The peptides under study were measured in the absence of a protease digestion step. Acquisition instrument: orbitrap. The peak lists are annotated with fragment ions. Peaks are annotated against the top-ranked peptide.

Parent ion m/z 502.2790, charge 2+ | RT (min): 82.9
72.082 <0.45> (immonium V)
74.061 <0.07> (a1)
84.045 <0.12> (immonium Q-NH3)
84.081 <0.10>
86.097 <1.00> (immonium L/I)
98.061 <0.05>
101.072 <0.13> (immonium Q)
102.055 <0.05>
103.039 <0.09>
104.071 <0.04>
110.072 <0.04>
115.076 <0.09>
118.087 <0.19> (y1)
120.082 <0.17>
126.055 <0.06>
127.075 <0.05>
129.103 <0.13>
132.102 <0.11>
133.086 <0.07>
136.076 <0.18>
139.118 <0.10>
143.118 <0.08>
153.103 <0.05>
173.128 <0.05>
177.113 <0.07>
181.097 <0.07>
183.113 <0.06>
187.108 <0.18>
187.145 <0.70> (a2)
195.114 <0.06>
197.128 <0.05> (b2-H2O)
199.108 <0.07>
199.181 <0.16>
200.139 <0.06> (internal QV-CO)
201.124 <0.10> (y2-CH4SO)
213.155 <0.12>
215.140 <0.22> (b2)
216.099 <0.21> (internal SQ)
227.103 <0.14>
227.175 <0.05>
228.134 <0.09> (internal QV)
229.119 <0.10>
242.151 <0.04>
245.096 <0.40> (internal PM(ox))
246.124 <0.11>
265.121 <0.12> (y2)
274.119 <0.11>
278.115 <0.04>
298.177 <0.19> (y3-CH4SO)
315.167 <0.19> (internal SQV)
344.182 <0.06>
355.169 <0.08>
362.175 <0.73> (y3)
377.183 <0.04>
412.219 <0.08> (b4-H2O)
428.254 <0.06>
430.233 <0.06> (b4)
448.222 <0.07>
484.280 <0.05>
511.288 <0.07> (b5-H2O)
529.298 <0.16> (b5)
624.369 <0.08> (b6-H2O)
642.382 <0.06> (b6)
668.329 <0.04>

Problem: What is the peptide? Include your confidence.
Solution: TLSQVIPM(ox)V - secure